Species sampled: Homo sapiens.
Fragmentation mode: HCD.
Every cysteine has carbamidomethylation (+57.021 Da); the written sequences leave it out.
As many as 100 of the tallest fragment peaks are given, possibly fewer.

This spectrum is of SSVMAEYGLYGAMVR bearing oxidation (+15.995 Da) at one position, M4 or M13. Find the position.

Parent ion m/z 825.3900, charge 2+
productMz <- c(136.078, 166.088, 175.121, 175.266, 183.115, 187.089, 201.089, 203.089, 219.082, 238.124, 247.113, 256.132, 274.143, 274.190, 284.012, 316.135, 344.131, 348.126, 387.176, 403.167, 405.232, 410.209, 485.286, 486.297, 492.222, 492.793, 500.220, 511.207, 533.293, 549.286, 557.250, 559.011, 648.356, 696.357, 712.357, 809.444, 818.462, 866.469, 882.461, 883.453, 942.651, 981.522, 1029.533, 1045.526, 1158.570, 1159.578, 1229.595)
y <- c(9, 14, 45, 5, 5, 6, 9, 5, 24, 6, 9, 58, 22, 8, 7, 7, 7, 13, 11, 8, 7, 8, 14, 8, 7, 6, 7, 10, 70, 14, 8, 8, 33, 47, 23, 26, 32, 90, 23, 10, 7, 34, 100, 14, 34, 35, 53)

The fragment evidence, y_5 at 533.293, y_8 at 866.469 and y_9 at 1029.533, agrees with M4 but not with M13. SSVM[Oxidation]AEYGLYGAMVR, with M4 as the site.

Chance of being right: 99%
Ion assignments: 136.08 = imm. Y | 175.12 = y_1 | 201.09 = int AE | 219.08 = int M[Oxidation]A | 247.11 = int VM[Oxidation] | 256.13 = b_3-H2O | 274.14 = b_3 | 274.19 = y_2 | 348.13 = int M[Oxidation]AE | 403.17 = b_4-H2O | 405.23 = y_3 | 492.22 = b_5 | 533.29 = y_5 | 696.36 = y_6 | 809.44 = y_7 | 866.47 = y_8 | 1029.53 = y_9 | 1158.57 = y_10 | 1159.58 = y_10 M+1